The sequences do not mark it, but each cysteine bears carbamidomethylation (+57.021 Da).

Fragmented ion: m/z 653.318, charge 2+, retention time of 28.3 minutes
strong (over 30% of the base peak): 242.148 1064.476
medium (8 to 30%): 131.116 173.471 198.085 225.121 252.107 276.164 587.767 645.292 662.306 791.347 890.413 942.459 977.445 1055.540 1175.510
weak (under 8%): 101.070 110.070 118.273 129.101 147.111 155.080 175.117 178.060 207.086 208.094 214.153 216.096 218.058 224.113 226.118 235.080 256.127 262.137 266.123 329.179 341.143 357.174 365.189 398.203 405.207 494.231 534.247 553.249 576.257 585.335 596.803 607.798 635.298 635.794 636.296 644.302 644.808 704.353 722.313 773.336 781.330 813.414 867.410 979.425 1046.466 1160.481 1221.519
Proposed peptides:
#1 LQSSVEQEETR: almost certain, 99%
Molecular formula: C52H88N16O23
Calculated mass: 1304.6208 Da
Intensity explained: 56%
Cleavages seen: 9 of 10
Neutral mass: 1304.621 Da
Explained peaks: y1+ = 175.117; y2+ = 276.164; y3+ = 405.207; y4+ = 534.247; y5+ = 662.306; y6+ = 791.347; y7+ = 890.413; y8+ = 977.445; y9+ = 1064.476; b2+ = 242.148; b3+ = 329.179; y6-H2O+ = 773.336; y9-H2O+ = 1046.466; y10-NH3+ = 1175.510; y10-H2O++ = 587.767; b2-NH3+ = 225.121; b4-H2O+ = 398.203; a2+ = 214.153; parent-H2O++ = 644.302; internal QS-H2O = 198.085; internal QS = 216.096; internal VEQ = 357.174; immonium Q = 101.070

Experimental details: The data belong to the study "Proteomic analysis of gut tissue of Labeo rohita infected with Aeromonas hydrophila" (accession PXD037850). Sample species: Labeo rohita. The sample: material: intestine tissue; treatment: vehicle (PBS injection); time: 48 hours post infection. Enzyme used for proteolysis: trypsin. Recorded with HCD fragmentation (instrument: Orbitrap Fusion).